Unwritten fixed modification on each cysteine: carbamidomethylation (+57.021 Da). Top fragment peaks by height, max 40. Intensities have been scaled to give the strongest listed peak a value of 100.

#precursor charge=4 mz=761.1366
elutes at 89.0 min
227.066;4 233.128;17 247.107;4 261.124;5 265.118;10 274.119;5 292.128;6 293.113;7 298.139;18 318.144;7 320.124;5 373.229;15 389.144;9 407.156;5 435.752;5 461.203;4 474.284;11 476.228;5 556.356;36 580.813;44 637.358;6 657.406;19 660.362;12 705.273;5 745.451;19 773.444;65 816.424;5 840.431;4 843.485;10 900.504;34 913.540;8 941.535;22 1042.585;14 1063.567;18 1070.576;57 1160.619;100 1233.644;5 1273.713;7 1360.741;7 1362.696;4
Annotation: {"556.36": "y5", "657.41": "y6 +T", "843.49": "y7 +W", "900.50": "y8 +G", "1063.57": "y9 +Y", "1160.62": "y10 +P", "580.81": "y10^2", "1273.71": "y11 +L", "637.36": "y11^2", "1360.74": "y12 +S", "840.43": "y15^2 +DGF", "474.28": "b4", "660.36": "b5 +W", "773.44": "b6 +L", "435.75": "b7^2 +P", "941.54": "b8 +A", "1070.58": "b9 +E", "1233.64": "b10 +Y", "1362.70": "b11 +E", "745.45": "a6", "913.54": "a8", "1042.59": "a9", "233.13": "int(PY-CO)", "261.12": "int(PY)", "265.12": "int(EY-CO)", "274.12": "int(GFS-H2O)", "292.13": "int(GFS)", "293.11": "int(EY)", "298.14": "int(PAE)", "318.14": "int(PYG)", "320.12": "int(DGF)", "407.16": "int(DGFS)", "461.20": "int(PAEY)", "705.27": "int(PAEYED)"}
Putative IDs:
1. AFVRWLPAEYEDGFSLPYGWTPGVKR - high
Modifications: none
Calculated monoisotopic mass: 3040.5236 Da
Mass error: -2.1 ppm
Cleavages seen: 16 of 25
Organism: Homo sapiens
Precursor neutral mass: 3040.517 Da
Order not fixed by the main ion series: A1-R4, D12-F14, P22-R26

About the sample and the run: Source species: Homo sapiens. The sample: clinical group: rheumatoid arthritis; material: CD14+ monocytes; method: LC-MS/MS Q Exactive. The peptides result from digestion with trypsin. Fragmentation by HCD.